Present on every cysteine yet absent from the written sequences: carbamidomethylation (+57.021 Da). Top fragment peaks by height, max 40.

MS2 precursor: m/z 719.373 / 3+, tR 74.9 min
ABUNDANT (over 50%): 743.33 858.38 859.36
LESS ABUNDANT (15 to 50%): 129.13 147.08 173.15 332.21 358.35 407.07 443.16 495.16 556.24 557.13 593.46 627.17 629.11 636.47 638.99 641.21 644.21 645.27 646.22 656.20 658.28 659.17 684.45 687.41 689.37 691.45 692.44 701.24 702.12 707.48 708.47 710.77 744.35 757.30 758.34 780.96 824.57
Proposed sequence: KKCNLVPTDEITVYYNAK
Confidence: near certain, 99%
Alternatives: nothing close
Modifications: only the fixed ones; Share of listed intensity explained: 54%; Protein's organism: Mus musculus; Neutral mass: 2155.097 Da
What each peak is: 147.08 y(1) | 332.21 y(3) | 495.16 y(4) | 658.28 y(5) | 757.30 y(6) | 858.38 y(7) | 707.48 y(12)++ | 129.13 b(2)++ | 644.21 b(5) | 743.33 b(6) | 593.46 b(10)++ | 627.17 b(5)-NH3 | 691.45 b(12)-H2O++ | 659.17 y(5) 13C | 744.35 b(6) 13C | 758.34 y(6) 13C | 859.36 y(7) 13C

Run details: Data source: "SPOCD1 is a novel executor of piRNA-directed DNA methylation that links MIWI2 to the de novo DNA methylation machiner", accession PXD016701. Source species: Mus musculus. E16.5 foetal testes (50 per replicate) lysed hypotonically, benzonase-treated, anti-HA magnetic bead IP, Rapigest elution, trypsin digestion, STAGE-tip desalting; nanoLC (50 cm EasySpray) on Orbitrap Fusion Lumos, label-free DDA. Experimental condition: material: foetal testis; time: embryonic day 16.5; genotype: wild type; treatment: benzonase; extract: anti-HA immunoprecipitation. Cleaved with trypsin. Instrument: Orbitrap Fusion Lumos (fragmentation by HCD). Fragment m/z values are accurate only to about 0.5.